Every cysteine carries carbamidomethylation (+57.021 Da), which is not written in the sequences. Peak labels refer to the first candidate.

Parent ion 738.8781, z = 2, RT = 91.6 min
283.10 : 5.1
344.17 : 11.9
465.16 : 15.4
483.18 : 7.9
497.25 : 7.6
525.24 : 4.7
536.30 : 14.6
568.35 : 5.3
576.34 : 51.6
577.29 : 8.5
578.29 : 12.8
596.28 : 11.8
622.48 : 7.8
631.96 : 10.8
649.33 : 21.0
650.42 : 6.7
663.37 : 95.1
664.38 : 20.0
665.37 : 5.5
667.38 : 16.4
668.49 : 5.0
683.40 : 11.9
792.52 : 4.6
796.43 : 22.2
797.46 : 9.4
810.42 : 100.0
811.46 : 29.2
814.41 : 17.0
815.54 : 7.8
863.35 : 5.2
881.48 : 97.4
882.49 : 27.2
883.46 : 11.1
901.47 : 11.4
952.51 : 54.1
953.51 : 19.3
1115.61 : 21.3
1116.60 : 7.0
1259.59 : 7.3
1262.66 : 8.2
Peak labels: 344.17 = b3-H2O | 497.25 = a4 | 525.24 = b4 | 568.35 = a5 | 576.34 = y5 | 577.29 = y5 isotope | 578.29 = b5-H2O | 596.28 = b5 | 631.96 = y11++ | 649.33 = b6-H2O | 650.42 = b6-H2O isotope | 663.37 = y6 | 664.38 = y6 isotope | 667.38 = b6 | 668.49 = b6 isotope | 792.52 = y7-H2O | 796.43 = b7-H2O | 797.46 = b7-H2O isotope | 810.42 = y7 | 811.46 = y7 isotope | 814.41 = b7 | 815.54 = b7 isotope | 863.35 = y8-H2O | 881.48 = y8 | 882.49 = y8 isotope | 901.47 = b8 | 952.51 = y9 | 953.51 = y9 isotope | 1115.61 = y10 | 1116.60 = y10 isotope | 1259.59 = b11 | 1262.66 = y11
Putative peptide: LTFYAAFSPNFAK (99%)
Modified residues: none; Chemical formula: C73H101N15O18; Calculated mass: 1475.7449 Da; Intensity explained: 90%; Backbone bonds with an ion: 8 of 12; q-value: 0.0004; From protein: Uncharacterized protein (mhp385, Q600R9); Residues: 291-303; Precursor neutral mass: 1475.742 Da

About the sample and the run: The study covers Mesomycoplasma hyopneumoniae 232 and Mycoplasma feriruminatoris. Sample details: strain: 232; material: cells; medium: Hayflick medium without glucose with 0.5% sodium pyruvate; time: 48 h growth. Protease used: trypsin. Acquisition details: instrument LTQ Orbitrap Velos, fragmentation CID. MS2 resolution: low (0.5 m/z tolerance).